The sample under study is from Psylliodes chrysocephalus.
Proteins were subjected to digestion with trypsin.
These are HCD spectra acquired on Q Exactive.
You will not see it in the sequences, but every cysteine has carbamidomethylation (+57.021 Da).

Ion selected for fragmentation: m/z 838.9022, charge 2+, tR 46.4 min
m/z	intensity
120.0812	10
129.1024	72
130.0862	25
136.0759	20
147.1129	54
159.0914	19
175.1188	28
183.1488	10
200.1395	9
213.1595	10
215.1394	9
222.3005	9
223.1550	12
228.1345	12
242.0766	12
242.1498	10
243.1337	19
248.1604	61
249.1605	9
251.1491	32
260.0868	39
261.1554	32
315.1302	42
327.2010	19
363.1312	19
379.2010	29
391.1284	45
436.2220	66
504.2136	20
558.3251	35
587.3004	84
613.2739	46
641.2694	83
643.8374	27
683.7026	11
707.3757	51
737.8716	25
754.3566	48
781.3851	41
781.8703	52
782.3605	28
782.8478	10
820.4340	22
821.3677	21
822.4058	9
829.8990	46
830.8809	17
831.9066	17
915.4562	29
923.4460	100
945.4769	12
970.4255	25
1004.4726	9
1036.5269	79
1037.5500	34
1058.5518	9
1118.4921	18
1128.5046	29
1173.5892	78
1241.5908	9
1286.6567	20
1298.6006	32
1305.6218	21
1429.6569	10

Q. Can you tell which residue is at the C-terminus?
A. Residue: lysine (K).

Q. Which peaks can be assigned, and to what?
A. y1 (147.1129), y2 (248.1604), y3 (379.2010), y4 (436.2220), y7 (707.3757), y8 (822.4058), y9 (923.4460), y10 (1036.5269), y11 (1173.5892), y11^2 (587.3004), y12 (1286.6567), y12^2 (643.8374), y14^2 (737.8716), y15^2 (781.3851), b3 (260.0868), b4 (391.1284), b5 (504.2136), b6 (641.2694), b7 (754.3566), b9 (970.4255), b11 (1128.5046), b12 (1241.5908), b13 (1298.6006), b14 (1429.6569), y1-H2O (129.1024), y1-NH3 (130.0862), b3-H2O (242.0766), a4 (363.1312), a6 (613.2739), parent-H2O^2 (829.8990), int(IT) (215.1394), int(LH-CO) (223.1550), int(GIG) (228.1345), int(LH) (251.1491)

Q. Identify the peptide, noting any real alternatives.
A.
#1 DSGMLHITDTGIGMTK (prob. 99%)

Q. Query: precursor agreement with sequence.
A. Compared with the calculated m/z (838.9027), the error amounts to -0.7 ppm.

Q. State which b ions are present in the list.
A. b3, b4, b5, b6, b7, b9, b11, b12, b13 and b14.

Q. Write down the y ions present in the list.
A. y1, y2, y3, y4, y7, y8, y9, y10, y11, y12, y14 and y15.

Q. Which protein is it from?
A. Heat shock protein 83 (PSYICH_LOCUS3744, A0A9P0CMD7), residues 141 to 156.